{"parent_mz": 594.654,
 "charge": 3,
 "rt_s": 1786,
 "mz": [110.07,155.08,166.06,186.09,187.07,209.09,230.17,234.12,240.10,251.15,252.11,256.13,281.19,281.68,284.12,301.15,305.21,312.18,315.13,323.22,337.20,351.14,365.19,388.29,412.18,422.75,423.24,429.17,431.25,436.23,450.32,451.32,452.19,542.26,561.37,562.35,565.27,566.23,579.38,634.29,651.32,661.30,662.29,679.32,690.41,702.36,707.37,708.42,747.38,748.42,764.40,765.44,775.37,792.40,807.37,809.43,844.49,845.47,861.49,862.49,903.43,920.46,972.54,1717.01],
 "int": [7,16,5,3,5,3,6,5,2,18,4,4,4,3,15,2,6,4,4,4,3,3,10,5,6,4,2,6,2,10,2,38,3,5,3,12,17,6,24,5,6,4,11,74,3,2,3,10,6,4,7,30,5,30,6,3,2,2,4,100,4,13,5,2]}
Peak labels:
y1 +K(tmtpro)	451.32
y2 +Q	579.38
y3 +E	708.42
y4 +G	765.44
y5 +P	862.49
b2 +IH	251.15
b3 +N	365.19
b4 +A	436.23
b5 +E	565.27
b6 +N	679.32
b7 +I	792.40
b8 +Q	920.46
y2-H2O	561.37
y2-NH3	562.35
y2-NH3²⁺	281.68
y3-H2O	690.41
y4-NH3	748.42
y5-H2O	844.49
y5-NH3	845.47
y5-H2O²⁺	422.75
y5-NH3²⁺	423.24
y6-H2O	972.54
b6-H2O	661.30
b6-NH3	662.29
b7-NH3	775.37
b8-NH3	903.43
a3	337.20
a6	651.32
a7	764.40
internal-PG	155.08
internal-NA	186.09
internal-GE	187.07
internal-HN	252.11
internal-PGE	284.12
internal-NAE	315.13
internal-QPGE	412.18
internal-NAEN	429.17
internal-HNAE	452.19
immonium H	110.07
tag ion	305.21
Peptide call: IHNAENIQPGEQK(tmtpro) - 99%
Modified residues: a TMTpro tag on K13; Calculated monoisotopic mass: 1780.9393 Da; Explained intensity: 85%; Observed mass: 1780.940 Da; Order not shown by the fragments: I1-H2

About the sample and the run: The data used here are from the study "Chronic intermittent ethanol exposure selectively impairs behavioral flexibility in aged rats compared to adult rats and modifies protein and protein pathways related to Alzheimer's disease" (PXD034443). The sample was sourced from Rattus norvegicus. Sample conditions: material: hippocampus; time: young adult (8 weeks old at start); tmt mix: ethanol gavage and water gavage rats; fraction: 8. Digested with trypsin. Tandem mass spectra were obtained on Q Exactive HF.